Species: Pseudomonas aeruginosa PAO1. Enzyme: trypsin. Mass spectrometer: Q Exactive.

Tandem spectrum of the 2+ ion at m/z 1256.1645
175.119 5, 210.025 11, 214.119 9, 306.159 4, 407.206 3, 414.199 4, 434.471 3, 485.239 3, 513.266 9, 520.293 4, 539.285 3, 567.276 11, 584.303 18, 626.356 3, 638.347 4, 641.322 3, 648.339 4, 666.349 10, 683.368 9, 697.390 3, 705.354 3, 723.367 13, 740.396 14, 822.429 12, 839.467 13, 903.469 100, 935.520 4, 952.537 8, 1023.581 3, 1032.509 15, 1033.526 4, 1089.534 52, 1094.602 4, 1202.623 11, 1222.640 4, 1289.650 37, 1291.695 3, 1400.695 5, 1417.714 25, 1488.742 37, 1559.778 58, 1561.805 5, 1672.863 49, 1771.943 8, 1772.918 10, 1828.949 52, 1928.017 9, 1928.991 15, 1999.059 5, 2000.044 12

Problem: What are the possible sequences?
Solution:
1. VNIGEAVGVIAAQSIGEPGTQLTMR (0.99)

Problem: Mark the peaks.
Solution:
y1	175.119
b2	214.119
y2	306.159
y3	407.206
internal NIGE	414.199
b5	513.266
y4	520.293
b6-NH3	567.276
b6	584.303
y5	648.339
b7-NH3	666.349
b7	683.368
b8-NH3	723.367
b8	740.396
b9-NH3	822.429
b9	839.467
y8	903.469
b10-NH3	935.520
b10	952.537
b11	1023.581
y9	1032.509
y10	1089.534
b12	1094.602
y11	1202.623
y12	1289.650
b14-H2O	1291.695
y13-NH3	1400.695
y13	1417.714
y14	1488.742
y15	1559.778
y16	1672.863
y17	1771.943
y18	1828.949
y19	1928.017
y20	1999.059

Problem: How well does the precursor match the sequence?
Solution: Expected m/z 1256.1654; deviation -0.7 ppm.

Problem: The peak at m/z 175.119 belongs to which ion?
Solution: The ion observed at m/z 175.119 is y1. It represents the last residue (R), charge 1+.

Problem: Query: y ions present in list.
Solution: y1, y2, y3, y4, y5, y8, y9, y10, y11, y12, y13, y14, y15, y16, y17, y18, y19 and y20.